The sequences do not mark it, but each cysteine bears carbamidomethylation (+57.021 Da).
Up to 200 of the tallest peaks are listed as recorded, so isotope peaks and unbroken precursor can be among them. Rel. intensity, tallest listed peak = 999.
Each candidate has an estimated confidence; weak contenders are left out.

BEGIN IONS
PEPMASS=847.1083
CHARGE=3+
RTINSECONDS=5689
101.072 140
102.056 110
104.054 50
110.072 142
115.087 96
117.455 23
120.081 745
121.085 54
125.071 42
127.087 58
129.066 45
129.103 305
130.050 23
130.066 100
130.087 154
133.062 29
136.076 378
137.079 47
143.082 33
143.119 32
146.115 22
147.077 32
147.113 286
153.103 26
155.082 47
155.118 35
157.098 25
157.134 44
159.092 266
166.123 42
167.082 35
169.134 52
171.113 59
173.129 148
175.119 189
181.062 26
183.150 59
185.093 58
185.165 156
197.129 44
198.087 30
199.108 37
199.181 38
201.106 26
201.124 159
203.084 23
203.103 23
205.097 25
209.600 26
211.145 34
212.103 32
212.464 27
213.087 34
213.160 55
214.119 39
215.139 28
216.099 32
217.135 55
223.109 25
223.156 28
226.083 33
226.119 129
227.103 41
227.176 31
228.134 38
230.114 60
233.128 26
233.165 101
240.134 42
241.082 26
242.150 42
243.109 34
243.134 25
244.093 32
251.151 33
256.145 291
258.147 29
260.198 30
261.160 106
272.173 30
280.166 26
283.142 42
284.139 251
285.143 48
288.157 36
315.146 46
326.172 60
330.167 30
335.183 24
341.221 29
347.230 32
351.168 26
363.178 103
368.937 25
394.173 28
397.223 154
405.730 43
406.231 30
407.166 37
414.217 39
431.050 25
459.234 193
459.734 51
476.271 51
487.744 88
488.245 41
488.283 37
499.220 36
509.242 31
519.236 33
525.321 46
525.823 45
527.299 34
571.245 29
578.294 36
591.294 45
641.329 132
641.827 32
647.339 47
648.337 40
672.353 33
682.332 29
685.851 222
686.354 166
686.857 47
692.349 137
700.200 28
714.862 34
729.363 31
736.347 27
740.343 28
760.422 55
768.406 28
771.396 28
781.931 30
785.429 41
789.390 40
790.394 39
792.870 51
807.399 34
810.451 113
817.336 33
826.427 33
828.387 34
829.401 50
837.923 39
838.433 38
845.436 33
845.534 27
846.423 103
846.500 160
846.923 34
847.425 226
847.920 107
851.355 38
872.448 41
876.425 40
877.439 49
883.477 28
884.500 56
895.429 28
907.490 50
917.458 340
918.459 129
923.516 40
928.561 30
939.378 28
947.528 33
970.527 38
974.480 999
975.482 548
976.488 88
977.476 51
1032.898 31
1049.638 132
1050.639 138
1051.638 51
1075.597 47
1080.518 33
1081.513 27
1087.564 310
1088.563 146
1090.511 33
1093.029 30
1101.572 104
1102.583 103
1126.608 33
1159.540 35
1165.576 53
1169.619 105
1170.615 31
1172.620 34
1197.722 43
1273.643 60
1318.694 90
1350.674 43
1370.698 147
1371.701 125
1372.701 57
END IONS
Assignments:
101.072 → immonium Q
102.056 → immonium E
104.054 → immonium M
129.103 → a1
130.087 → y1-NH3
147.113 → y1
157.098 → b1
159.092 → immonium W
260.198 → y2
283.142 → internal-GPQ
330.167 → internal-ESI
347.230 → y3
397.223 → internal-PWL
414.217 → internal-VWQ
459.234 → y8(2+)
459.734 → y8(2+) iso1
476.271 → y4
487.744 → y9(2+)
488.245 → y9(2+) iso1
591.294 → y5
685.851 → y12(2+)
686.354 → y12(2+) iso1
686.857 → y12(2+) iso2
692.349 → y6
768.406 → b6-NH3
785.429 → b6
884.500 → b7
917.458 → y8
918.459 → y8 iso1
923.516 → b8-H2O
974.480 → y9
975.482 → y9 iso1
976.488 → y9 iso2
1087.564 → y10
1088.563 → y10 iso1
1169.619 → b10
1170.615 → b10 iso1
1273.643 → y11
1370.698 → y12
1371.701 → y12 iso1
1372.701 → y12 iso2
Peptide: (+43.01)-LVWQSKVGPMPWLGPQTDESIK
Est. probability: 85%
Runners-up: LVWQSK(+43.01)VGPMPWLGPQTDESIK, 15%
Modified residues: carbamylation on the N-terminus
Theoretical neutral mass: 2538.2941 Da
Mass error: +3.5 ppm
Organism: Homo sapiens
Measured neutral mass: 2538.303 Da

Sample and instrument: The sample derives from Homo sapiens. Recorded for this sample: material: kidney tissue; method: LC-MS/MS, Q Exactive HF. Protease for the digest: trypsin. The technique used to fragment the peptides was HCD.